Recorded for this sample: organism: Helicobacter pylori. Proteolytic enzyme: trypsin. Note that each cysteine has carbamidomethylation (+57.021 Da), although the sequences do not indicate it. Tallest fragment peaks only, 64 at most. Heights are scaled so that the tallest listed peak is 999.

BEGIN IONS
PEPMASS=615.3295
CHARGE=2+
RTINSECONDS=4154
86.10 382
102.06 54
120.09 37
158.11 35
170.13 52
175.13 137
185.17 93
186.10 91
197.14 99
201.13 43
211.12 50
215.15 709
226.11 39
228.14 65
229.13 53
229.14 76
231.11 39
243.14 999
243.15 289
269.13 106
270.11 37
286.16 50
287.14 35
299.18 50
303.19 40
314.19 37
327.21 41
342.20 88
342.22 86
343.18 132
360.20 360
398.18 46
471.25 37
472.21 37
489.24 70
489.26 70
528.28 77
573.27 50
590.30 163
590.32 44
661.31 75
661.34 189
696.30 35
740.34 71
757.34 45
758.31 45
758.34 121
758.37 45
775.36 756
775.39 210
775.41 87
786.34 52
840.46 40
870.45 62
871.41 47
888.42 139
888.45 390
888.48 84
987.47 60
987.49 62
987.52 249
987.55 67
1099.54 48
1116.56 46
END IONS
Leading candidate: LEVINATEGGAR (very high)
Formula: C51H88N16O19
Calculated mass: 1228.6412 Da
Order not shown by the fragments: G9-R12
Peaks accounted for:
- 229.13: y2-17
- 342.20: b3
- 360.20: y4
- 472.21: y5-17
- 489.24: y5
- 573.27: y6-17
- 590.30: y6
- 661.34: y7
- 758.34: y8-17
- 775.36: y8
- 870.45: b8
- 871.41: y9-17
- 888.45: y9
- 987.52: y10
- 1099.54: y11-17
- 1116.56: y11